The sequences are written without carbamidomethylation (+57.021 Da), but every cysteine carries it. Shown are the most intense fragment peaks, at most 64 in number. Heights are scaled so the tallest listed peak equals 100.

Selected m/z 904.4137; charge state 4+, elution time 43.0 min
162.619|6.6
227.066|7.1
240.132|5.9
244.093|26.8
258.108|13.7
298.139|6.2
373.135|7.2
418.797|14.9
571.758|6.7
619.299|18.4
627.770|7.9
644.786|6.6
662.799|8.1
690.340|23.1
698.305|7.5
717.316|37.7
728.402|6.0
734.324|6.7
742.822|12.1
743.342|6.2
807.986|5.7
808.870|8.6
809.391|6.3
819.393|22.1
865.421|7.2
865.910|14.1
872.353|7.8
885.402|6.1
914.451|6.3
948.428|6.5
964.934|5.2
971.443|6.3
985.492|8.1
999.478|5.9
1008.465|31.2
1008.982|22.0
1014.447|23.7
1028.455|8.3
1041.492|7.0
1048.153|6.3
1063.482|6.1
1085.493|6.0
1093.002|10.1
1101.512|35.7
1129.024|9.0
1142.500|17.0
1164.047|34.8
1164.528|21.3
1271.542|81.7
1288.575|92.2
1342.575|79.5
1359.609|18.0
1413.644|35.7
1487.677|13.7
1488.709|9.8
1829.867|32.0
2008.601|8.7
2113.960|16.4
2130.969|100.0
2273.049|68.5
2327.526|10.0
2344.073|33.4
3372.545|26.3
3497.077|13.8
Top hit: EQE[Methyl]STQPAEAGEAAADGQTIEKAPENEEASQEQK
Certainty: moderate, 75%
Other possibilities: EQESTQPAE[Methyl]AGEAAADGQTIEKAPENEEASQEQK (very low, 5%)
Positional isomers that this scan does not fully resolve.
What each peak is, assuming the first: 244.093 [int EN], 258.108 [b2], 298.139 [int PAE], 373.135 [int ENE], 619.299 [y5], 644.786 [y11²⁺], 690.340 [y6], 717.316 [b6], 808.870 [y14²⁺], 819.393 [y7], 865.421 [y15²⁺], 885.402 [b8], 948.428 [y8], 971.443 [y17-NH3²⁺], 999.478 [y18-H2O²⁺], 1008.465 [y18²⁺], 1014.447 [b9], 1085.493 [b10], 1093.002 [y20-NH3²⁺], 1101.512 [y20²⁺], 1142.500 [b11], 1164.047 [b23²⁺], 1271.542 [b12], 1288.575 [y11], 1342.575 [b13], 1359.609 [y12], 1487.677 [y13], 2113.960 [y19-NH3], 2130.969 [y19], 2273.049 [y21], 2344.073 [y22]

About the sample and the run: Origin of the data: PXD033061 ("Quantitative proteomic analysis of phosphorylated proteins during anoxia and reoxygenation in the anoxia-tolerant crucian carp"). Material from Carassius carassius was analysed. Sample details: material: brain; extract: phosphopeptides (TiO2 enrichment). Cleaved with trypsin. The mass spectrometer was Q Exactive.